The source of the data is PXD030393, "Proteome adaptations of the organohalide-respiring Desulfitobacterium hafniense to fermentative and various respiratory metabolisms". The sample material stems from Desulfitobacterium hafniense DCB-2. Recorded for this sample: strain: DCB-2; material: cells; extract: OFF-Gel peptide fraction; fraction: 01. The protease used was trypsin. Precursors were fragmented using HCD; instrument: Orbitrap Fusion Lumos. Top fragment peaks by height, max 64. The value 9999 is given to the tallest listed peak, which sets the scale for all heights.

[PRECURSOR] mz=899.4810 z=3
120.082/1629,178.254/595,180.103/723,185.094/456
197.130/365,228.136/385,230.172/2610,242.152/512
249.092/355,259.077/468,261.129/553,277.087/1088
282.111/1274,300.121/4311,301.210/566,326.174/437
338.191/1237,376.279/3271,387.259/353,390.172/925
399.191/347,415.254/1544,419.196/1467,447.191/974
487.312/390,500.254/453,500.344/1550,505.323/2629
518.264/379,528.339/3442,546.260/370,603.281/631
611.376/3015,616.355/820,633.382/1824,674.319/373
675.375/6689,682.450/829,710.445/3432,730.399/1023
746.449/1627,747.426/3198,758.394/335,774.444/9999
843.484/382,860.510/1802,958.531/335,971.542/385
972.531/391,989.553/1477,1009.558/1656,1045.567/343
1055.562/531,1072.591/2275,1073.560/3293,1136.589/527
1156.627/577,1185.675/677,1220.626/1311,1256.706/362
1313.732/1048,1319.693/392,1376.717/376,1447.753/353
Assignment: [TMT6plex]-ANIM[Oxidation]VPSDFVGAIM[Oxidation]ELNQEK[TMT6plex]
Conf.: near certain, 99%
Alternative assignments: none found
Modified residues: a TMT 6/10/11-plex tag on the N-terminus, oxidation on M4, oxidation on M14 and a TMT 6/10/11-plex tag on K20; Molecular formula: C112[13C]8H196N26[15N]2O37S2; Theoretical neutral mass: 2695.3967 Da; Precursor error: +9.1 ppm; Explained intensity: 93%; Cleavages seen: 18 of 19; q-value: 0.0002; Protein match: Elongation factor 4 (lepA, B8FUP2); Location: 410-429; Species: Desulfitobacterium hafniense; Stretches of unproven order: P6-S7
Peak assignments: y1 = 376.279 | y2 = 505.323 | y3 = 633.382 | y4 = 747.426 | y5 = 860.510 | y6 = 989.553 | y7 = 1136.589 | b1 = 301.210 | b2 = 415.254 | b3 = 528.339 | b4 = 675.375 | b5 = 774.444 | b7 = 958.531 | b8 = 1073.560 | b9 = 1220.626 | b10 = 1319.693 | b11 = 1376.717 | b12 = 1447.753 | y2-H2O = 487.312 | y3-NH3 = 616.355 | y4-NH3 = 730.399 | y5-NH3 = 843.484 | y6-H2O = 971.542 | y6-NH3 = 972.531 | y7-CH4SO = 1072.591 | y8-CH4SO = 1185.675 | y10-CH4SO = 1313.732 | b4-CH4SO = 611.376 | b5-CH4SO = 710.445 | b8-CH4SO = 1009.558 | b9-CH4SO = 1156.627 | a2 = 387.259 | a3 = 500.344 | a5 = 746.449 | a8 = 1045.567 | int PS = 185.094 | int VP = 197.130 | int NI = 228.136 | int GAI = 242.152 | int M[Oxidation]E-CO = 249.092 | int M[Oxidation]E-H2O = 259.077 | int IM[Oxidation] = 261.129 | int M[Oxidation]E = 277.087 | int PSD-H2O = 282.111 | int PSD = 300.121 | int IM[Oxidation]E = 390.172 | int VPSD = 399.191 | int DFVG = 419.196 | int PSDF = 447.191 | int PSDFV = 546.260 | int PSDFVG = 603.281 | imm(F) = 120.082 | cleaved tag = 230.172